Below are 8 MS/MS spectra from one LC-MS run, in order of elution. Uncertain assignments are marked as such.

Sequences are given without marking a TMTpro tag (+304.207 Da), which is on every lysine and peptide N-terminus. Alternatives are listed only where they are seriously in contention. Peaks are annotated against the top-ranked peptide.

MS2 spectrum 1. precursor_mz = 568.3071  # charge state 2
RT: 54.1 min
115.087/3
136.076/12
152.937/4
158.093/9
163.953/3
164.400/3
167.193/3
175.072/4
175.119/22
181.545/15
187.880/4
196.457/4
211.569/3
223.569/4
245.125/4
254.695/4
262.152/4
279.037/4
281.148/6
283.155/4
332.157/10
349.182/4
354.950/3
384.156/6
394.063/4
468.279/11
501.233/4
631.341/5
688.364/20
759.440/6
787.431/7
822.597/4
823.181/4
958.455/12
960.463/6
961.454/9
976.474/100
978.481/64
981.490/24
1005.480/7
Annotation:
mz,ion
175.12,y1
262.15,y2
349.18,y3
468.28,b1
631.34,b2
688.36,b3
787.43,b4
158.09,y1-NH3
245.13,y2-NH3
332.16,y3-NH3
759.44,a4
136.08,imm(Y)
Best candidate: YYGVSSR
Match confidence: confident
Chemical formula: C45[13C]7H79N11[15N]2O15 | Monoisotopic mass: 1134.5994 Da | Error: +0.2 ppm | Matched intensity: 26% | Cleavages seen: 6 of 6 | Order not fixed by the main ion series: none

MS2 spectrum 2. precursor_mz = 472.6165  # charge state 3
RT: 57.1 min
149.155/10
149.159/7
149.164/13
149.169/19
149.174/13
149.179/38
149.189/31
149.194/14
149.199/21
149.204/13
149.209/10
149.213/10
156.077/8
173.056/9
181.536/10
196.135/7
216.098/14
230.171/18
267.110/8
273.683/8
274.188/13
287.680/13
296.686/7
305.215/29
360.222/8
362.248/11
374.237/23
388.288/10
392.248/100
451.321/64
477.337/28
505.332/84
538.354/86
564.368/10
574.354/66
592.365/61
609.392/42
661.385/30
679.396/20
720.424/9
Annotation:
mz,ion
451.32,y1
538.35,y2
609.39,y3
392.25,b1
505.33,b2
592.37,b3
679.40,b4
296.69,y3-NH3(2+)
720.42,y4-NH3
360.22,y4-H2O(2+)
574.35,b3-H2O
661.39,b4-H2O
477.34,a2
564.37,a3
216.10,internal SQ
305.22,whole tag
Best candidate: SLSSQASK
Match confidence: confident
Chemical formula: C48[13C]14H108N12[15N]4O20 | Monoisotopic mass: 1414.8277 Da | Error: -0.0 ppm | Matched intensity: 66% | Cleavages seen: 7 of 7 | Order not fixed by the main ion series: none

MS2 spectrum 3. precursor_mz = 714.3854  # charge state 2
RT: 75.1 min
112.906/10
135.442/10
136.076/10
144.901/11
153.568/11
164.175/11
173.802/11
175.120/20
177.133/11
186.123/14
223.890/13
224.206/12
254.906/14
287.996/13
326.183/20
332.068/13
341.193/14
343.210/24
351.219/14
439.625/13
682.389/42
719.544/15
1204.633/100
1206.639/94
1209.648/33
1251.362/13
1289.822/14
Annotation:
mz,ion
175.12,y1
343.21,y3
326.18,y3-NH3
682.39,prec-CH4SO(2+)
136.08,imm(Y)
Best candidate: AASAAM(ox)YVPAR
Match confidence: possible

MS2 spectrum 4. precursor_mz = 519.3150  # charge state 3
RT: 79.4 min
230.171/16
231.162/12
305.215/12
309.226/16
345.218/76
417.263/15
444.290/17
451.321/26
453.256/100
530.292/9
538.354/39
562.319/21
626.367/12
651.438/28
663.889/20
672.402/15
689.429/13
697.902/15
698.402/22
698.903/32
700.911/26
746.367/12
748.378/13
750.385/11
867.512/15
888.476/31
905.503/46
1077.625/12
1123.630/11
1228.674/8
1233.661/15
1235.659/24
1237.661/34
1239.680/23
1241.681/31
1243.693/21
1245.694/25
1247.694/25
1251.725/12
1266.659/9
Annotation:
mz,ion
451.32,y1
538.35,y2
651.44,y3
867.51,y5
231.16,b1(2+)
689.43,b3
345.22,b3(2+)
905.50,b5
453.26,b5(2+)
672.40,b3-NH3
888.48,b5-NH3
305.22,whole tag
Best candidate: RIDTDLSK
Match confidence: confident
Chemical formula: C55[13C]14H120N14[15N]4O21 | Monoisotopic mass: 1554.9227 Da | Error: +0.3 ppm | Matched intensity: 45% | Cleavages seen: 5 of 7 | Order not fixed by the main ion series: I2-D3, T4-D5

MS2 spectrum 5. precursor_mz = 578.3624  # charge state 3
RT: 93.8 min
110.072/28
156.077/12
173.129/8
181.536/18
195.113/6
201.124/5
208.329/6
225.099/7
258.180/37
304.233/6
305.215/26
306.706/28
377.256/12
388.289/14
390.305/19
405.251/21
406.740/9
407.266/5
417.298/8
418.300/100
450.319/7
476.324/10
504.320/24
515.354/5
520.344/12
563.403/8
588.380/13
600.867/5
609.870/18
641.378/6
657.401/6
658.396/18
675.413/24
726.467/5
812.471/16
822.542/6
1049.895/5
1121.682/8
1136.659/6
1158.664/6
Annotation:
mz,ion
156.08,y1
588.38,y2
675.41,y3
812.47,y4
406.74,y4(2+)
1121.68,y7
609.87,y8(2+)
658.40,y9(2+)
418.30,b1
515.35,b2
822.54,b5
657.40,y3-H2O
600.87,y8-H2O(2+)
390.31,a1
195.11,internal PP
225.10,internal HS
405.25,internal PPPL
407.27,internal PPLV
504.32,internal PPPLV
520.34,internal SK
641.38,internal PPPLVH
110.07,imm(H)
305.22,whole tag
Best candidate: IPPPLVHSKH
Match confidence: confident
Chemical formula: C69[13C]14H135N17[15N]4O18 | Monoisotopic mass: 1732.0645 Da | Error: +0.5 ppm | Matched intensity: 68% | Cleavages seen: 8 of 9 | Order not fixed by the main ion series: P4-L5

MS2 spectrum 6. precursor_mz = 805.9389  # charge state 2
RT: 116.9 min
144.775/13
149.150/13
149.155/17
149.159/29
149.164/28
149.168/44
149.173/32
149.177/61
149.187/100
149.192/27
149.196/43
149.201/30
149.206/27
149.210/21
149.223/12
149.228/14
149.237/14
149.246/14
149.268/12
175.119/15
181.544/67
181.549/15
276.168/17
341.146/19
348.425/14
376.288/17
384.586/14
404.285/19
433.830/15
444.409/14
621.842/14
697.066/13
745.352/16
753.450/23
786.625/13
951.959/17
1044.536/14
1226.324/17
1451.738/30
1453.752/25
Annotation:
mz,ion
175.12,y1
276.17,y2
745.35,y6
1044.54,y9
404.29,b1
753.45,b4
376.29,a1
Best candidate: VYVSLPNEETR
Match confidence: probable
Chemical formula: C65[13C]7H116N16[15N]2O23 | Monoisotopic mass: 1609.8636 Da | Error: -0.2 ppm | Matched intensity: 13% | Cleavages seen: 6 of 10 | Order not fixed by the main ion series: V3-S4, P6-E9

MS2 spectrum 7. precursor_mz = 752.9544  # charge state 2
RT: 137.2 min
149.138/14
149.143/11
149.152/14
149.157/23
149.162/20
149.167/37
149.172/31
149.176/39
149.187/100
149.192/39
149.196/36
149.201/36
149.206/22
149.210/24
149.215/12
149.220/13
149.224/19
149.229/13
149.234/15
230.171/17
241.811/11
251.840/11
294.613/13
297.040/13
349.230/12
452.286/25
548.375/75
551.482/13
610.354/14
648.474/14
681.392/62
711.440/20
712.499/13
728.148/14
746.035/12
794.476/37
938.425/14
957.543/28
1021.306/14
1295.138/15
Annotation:
mz,ion
548.38,y2
711.44,y3
452.29,b1
610.35,b3
681.39,b4
794.48,b5
957.54,b6
Best candidate: FTGALYPK
Match confidence: confident
Chemical formula: C60[13C]14H115N11[15N]4O17 | Monoisotopic mass: 1503.8946 Da | Error: -0.3 ppm | Matched intensity: 27% | Cleavages seen: 5 of 7 | Order not fixed by the main ion series: T2-G3, P7-K8

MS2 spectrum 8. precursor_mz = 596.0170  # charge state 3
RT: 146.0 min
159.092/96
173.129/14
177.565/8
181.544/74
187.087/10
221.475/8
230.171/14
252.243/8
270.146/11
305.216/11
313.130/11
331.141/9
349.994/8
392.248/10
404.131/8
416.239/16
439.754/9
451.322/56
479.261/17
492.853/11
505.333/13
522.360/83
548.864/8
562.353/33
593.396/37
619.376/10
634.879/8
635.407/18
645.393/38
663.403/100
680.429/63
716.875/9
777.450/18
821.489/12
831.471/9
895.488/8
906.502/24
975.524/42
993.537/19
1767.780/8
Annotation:
mz,ion
451.32,y1
522.36,y2
593.40,y3
680.43,y4
392.25,b1
505.33,b2
562.35,b3
663.40,b4
906.50,b6
993.54,b7
645.39,b4-H2O
831.47,b5-H2O
975.52,b7-H2O
635.41,a4
313.13,internal WGS-H2O
331.14,internal WGS
159.09,imm(W)
305.22,whole tag
Best candidate: SLGTWGSLSAAK
Match confidence: confident
Chemical formula: C68[13C]14H134N16[15N]4O23 | Monoisotopic mass: 1785.0282 Da | Error: +0.6 ppm | Matched intensity: 69% | Cleavages seen: 10 of 11 | Order not fixed by the main ion series: W5-G6

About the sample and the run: Sampled organism(s): Mus musculus. The study asks whether chronic fluoxetine treatment in young adulthood changes the synaptic proteome of the cerebral cortex in the Ts65Dn Down syndrome mouse model compared with euploid littermates. Male trisomic and euploid mice received fluoxetine or water from 28 to 88 days of age (4 per group), and synaptic fractions were compared by multiplexed quantitative proteomics. Sample conditions: strain: Ts65Dn x B6C3F1 offspring; material: cerebral cortex synaptic fraction; extract: Triton-insoluble synaptic fraction. Proteolysis was carried out with trypsin. Spectrometer: Orbitrap Fusion.